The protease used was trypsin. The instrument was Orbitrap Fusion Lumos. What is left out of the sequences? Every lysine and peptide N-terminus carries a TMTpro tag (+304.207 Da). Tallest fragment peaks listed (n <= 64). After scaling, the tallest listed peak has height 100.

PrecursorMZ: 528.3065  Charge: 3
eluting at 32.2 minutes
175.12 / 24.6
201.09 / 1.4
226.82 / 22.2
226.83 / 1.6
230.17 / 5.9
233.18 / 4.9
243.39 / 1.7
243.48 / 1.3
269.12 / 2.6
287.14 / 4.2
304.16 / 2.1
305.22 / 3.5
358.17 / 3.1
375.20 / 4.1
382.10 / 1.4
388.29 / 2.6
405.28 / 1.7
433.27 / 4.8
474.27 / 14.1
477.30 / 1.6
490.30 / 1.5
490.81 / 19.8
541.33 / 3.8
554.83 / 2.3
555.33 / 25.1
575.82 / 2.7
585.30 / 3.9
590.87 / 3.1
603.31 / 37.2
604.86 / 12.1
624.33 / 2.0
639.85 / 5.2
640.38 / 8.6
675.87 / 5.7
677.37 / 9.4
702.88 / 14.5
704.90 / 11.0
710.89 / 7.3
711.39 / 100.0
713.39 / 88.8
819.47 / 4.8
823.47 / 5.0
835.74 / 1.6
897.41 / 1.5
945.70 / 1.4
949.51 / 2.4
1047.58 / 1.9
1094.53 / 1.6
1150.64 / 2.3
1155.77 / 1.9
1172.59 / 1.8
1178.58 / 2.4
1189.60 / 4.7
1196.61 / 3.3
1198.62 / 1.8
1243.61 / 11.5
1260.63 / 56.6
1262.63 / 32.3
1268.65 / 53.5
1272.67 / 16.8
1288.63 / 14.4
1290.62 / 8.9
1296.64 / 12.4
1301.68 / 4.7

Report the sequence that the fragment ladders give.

The precursor has m/z 528.3065 and charge 3+, which gives a neutral mass of 1581.898 Da.

Starting from water plus a proton (19.018), the y series reads from the C-terminus:
y1 175.12: +156.10 = R
y2 304.16: +129.04 = E
y3 375.20: +71.04 = A
y4 474.27: +99.07 = V
y5 603.31: +129.04 = E
y7 1150.64: +547.33 = possibly D + K(+304.21) (order not shown)
The whole peptide (MH+) lies 432.26 above the last y ion, matching Q with the terminal +304.21

Together the steps give Q[547.33 Da]EVAER, with each open stretch written as its mass.

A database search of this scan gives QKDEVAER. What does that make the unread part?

The gap of 547.33 is K[TMTpro]D, calculated 547.329.
The peptide's calculated mass is 1581.897 Da.

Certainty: very high, 99%
What each peak is:
y(1) 175.12
y(2)-NH3 287.14
y(2) 304.16
whole tag 305.22
y(3)-NH3 358.17
y(3) 375.20
a(1) 405.28
b(1) 433.27
y(4) 474.27
b(3)(2+) 490.81
b(4)(2+) 555.33
y(7)(2+) 575.82
y(5)-H2O 585.30
y(5) 603.31
b(5)(2+) 604.86
b(6)(2+) 640.38
internal-KDE 677.37
b(7)(2+) 704.90
y(7) 1150.64